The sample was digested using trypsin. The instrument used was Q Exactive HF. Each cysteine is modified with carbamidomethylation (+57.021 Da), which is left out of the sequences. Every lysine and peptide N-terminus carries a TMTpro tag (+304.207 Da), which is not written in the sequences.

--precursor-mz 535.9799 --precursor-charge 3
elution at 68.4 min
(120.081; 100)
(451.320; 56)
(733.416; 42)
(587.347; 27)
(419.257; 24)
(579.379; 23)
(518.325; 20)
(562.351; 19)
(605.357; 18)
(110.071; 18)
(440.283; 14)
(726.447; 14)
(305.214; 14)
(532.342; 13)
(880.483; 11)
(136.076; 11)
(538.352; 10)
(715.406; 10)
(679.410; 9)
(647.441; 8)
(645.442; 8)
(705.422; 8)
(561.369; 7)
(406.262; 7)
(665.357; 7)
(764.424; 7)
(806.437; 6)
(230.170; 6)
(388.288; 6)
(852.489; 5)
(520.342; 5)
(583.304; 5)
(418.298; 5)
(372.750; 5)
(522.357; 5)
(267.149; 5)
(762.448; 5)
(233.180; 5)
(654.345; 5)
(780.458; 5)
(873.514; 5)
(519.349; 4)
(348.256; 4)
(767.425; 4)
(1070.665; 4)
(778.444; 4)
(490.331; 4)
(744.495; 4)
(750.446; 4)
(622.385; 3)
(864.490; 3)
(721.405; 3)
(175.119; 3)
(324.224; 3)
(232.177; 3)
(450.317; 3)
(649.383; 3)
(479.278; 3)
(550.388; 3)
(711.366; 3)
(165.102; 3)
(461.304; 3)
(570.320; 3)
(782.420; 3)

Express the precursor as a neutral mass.
Neutral mass: 1604.918 Da; formula: (m/z − 1.00728) × 3.

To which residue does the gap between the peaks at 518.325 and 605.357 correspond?
Observed difference: 87.032. Matching residue: serine (S). Residue mass: 87.032.

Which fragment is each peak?
451.320: y1+ +K
579.379: y2+ +Q
726.447: y3+ +F
873.514: y4+ +F
419.257: b1+ +N
518.325: b2+ +V
605.357: b3+ +S
733.416: b4+ +Q
880.483: b5+ +F
561.369: y2-H2O+
562.351: y2-NH3+
587.347: b3-H2O+
715.406: b4-H2O+
490.331: a2+
705.422: a4+
852.489: a5+
120.081: immonium F
305.214: intact tag

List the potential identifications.
NVSQFFQK (confidence 0.99)
Another precursor seems to contribute: LNFANPPVK, charge 3, m/z 536.66; its peaks: b2+ 532.342, y2+ 550.388, y3+ 647.441, b3+ 679.410, y4+ 744.495, b4+ 750.446, b5+ 864.490